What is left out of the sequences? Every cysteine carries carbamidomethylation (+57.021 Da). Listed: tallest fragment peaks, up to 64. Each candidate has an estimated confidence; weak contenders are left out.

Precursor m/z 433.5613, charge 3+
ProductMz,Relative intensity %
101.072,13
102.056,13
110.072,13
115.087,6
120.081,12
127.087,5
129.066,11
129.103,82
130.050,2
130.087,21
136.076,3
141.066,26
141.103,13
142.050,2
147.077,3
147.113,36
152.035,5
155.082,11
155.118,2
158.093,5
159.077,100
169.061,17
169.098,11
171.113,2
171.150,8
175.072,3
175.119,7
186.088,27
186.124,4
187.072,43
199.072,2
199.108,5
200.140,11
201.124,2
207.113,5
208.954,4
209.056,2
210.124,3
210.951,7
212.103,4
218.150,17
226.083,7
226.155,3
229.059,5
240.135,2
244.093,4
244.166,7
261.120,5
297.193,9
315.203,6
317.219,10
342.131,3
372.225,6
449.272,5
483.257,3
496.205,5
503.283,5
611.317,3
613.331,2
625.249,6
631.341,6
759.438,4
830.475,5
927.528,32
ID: DAGQPAKQADVAK
Confidence: confident
Mods: none; Theoretical neutral mass: 1297.6626 Da; Precursor error: -0.4 ppm; Matched intensity: 70%; Bond coverage: 10 of 12; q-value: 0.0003
Assignments: {"a2": 159.077, "y1-H2O": 129.103, "b2": 187.072, "y1": 147.113, "y9": 927.528, "int GQ": 186.088, "y1-NH3": 130.087, "y2": 218.150, "b2-H2O": 169.061, "imm. Q": 101.072, "int PA-CO": 141.103, "int AG": 129.066, "y2-H2O": 200.140, "int PA": 169.098, "y3": 317.219, "int PAK": 297.193, "b3-H2O": 226.083, "y6": 631.341, "y5": 503.283, "int GQ-CO": 158.093, "y8": 830.475, "b3": 244.093, "y7": 759.438, "int PAKQAD": 611.317, "y2-NH3": 201.124, "y6-H2O": 613.331, "int VA": 171.113}

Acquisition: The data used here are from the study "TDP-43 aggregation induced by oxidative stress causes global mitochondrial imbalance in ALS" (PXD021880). The sample was taken from Mus musculus. Digestion protease: trypsin. MS used: Q Exactive HF. Fragment peaks have been charge-reduced to 1+ wherever their charge could be determined.